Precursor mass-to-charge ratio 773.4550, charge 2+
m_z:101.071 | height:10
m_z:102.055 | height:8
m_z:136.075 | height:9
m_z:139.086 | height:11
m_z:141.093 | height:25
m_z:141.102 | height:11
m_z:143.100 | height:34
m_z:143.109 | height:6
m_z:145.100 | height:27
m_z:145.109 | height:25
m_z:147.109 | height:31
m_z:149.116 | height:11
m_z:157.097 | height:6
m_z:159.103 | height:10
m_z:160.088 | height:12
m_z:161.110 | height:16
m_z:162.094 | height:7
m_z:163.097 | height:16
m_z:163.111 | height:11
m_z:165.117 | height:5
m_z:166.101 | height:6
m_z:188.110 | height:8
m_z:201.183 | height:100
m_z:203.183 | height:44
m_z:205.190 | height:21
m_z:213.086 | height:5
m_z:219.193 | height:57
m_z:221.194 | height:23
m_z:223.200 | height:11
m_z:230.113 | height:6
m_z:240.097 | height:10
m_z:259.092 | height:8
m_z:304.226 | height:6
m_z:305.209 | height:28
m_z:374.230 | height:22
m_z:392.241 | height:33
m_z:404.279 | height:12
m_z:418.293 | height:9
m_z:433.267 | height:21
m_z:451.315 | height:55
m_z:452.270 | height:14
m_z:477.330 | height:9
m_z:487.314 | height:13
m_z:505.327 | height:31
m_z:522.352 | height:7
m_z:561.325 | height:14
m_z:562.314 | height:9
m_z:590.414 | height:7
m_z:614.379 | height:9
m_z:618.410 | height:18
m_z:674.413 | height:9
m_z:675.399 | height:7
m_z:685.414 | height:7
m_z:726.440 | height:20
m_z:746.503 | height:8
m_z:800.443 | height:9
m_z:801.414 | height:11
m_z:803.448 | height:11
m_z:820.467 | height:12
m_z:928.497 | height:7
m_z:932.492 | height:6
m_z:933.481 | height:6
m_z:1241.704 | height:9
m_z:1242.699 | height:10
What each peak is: 451.315 (y1 +K[iTRAQ8plex]) | 522.352 (y2 +A) | 726.440 (y4 +GF) | 928.497 (y6 +SN[Deamidated]) | 392.241 (b1 +[iTRAQ8plex]-S) | 505.327 (b2 +I) | 618.410 (b3 +I) | 820.467 (b5 +SN[Deamidated]) | 487.314 (b2-H2O) | 803.448 (b5-NH3) | 477.330 (a2) | 590.414 (a3) | 305.209 (whole tag)
Likeliest peptide: [iTRAQ8plex]-SIISN[Deamidated]GFAK[iTRAQ8plex]
Reliability: 98%
Close rivals: none
Molecular formula: C56[13C]14H116N16[15N]2O20
Theoretical neutral mass: 1544.9024 Da
Precursor error: -4.5 ppm
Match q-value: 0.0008
Measured neutral mass: 1544.895 Da

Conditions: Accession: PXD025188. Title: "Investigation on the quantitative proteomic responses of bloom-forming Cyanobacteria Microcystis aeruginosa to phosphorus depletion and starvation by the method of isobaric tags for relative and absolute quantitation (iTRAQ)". The sample is from Microcystis aeruginosa. Sample conditions: strain: FACHB-905; material: cells; medium: BG-11 with varied phosphorus; time: 7 days; mixed conditions: phosphorus 5.4 mg/L (2 replicates), 0.054 mg/L (3 replicates), 0 mg/L (3 replicates); fraction: SCX fraction 6. Proteolysis: trypsin. Data were collected with HCD fragmentation on Q Exactive HF.